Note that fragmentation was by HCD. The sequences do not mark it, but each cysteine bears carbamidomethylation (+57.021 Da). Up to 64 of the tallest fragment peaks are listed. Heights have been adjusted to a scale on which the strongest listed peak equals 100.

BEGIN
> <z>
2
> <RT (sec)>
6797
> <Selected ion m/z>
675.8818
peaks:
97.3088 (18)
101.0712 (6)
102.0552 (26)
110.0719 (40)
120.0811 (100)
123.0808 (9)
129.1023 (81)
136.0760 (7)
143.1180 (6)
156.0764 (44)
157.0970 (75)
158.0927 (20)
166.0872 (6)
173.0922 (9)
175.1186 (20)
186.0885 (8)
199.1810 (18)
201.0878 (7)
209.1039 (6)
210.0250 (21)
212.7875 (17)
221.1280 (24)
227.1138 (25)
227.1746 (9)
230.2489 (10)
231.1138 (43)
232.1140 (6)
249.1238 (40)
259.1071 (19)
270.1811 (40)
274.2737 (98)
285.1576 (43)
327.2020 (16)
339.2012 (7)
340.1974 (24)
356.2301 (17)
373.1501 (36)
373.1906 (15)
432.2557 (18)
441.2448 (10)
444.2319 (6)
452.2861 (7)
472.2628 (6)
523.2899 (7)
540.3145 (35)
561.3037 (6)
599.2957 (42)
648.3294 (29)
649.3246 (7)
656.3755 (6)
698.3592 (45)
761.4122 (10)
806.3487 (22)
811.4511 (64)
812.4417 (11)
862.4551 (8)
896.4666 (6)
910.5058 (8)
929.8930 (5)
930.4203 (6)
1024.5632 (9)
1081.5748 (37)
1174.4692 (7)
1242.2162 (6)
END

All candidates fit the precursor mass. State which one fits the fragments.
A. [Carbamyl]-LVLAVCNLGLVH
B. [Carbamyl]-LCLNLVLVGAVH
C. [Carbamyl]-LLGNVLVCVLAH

[Carbamyl]-LLGNVLVCVLAH, option C. b and y ions that find a matching peak: 2 for A, 2 for B and 13 for C.

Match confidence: high, 99%
Labelled peaks:
110.0719: imm(H)
129.1023: a1
156.0764: y1
157.0970: b1
209.1039: y2-18
227.1138: y2
270.1811: b2
285.1576: LGN internal
327.2020: b3
340.1974: y3
373.1906: LVC internal
441.2448: b4
523.2899: b5-17
540.3145: b5
599.2957: y5
698.3592: y6
811.4511: y7
1024.5632: y9
1081.5748: y10